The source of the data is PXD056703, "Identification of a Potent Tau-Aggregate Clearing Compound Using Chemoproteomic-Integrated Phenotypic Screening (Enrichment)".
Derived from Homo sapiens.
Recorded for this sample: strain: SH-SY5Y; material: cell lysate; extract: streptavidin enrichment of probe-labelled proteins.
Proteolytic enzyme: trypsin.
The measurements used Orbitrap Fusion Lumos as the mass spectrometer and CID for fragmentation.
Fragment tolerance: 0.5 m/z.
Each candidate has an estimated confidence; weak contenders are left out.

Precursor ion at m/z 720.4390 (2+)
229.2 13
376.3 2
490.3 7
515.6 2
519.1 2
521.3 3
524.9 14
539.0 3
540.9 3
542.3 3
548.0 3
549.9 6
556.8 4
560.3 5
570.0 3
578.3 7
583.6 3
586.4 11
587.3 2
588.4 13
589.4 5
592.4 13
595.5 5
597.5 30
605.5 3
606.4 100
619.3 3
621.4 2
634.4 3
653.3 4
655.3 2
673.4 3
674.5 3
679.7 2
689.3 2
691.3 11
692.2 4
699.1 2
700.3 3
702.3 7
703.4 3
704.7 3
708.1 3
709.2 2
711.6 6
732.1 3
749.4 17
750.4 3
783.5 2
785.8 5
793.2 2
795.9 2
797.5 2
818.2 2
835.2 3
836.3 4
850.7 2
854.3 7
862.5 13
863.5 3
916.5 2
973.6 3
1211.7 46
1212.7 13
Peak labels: 229.2 (y2), 560.3 (b5-H2O), 578.3 (b5), 586.4 (y3), 587.3 (y3 iso1), 597.5 (b8-H2O++), 606.4 (b8++), 673.4 (b6-H2O), 691.3 (b6), 692.2 (b6 iso1), 749.4 (y4), 750.4 (y4 iso1), 836.3 (b7-H2O), 854.3 (b7), 862.5 (y5), 863.5 (y5 iso1), 1211.7 (b8), 1212.7 (b8 iso1)
Possible sequences:
- YVTTLLYK(+229.16)PI | 99%
Formula: C68[13C]4H115N12[15N]O17; Theoretical neutral mass: 1438.8638 Da; Precursor mass error: -0.3 ppm; Bonds covered: 4 of 9; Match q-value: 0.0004; Precursor neutral mass: 1438.863 Da; Order taken from the database: Y1-L5, P9-I10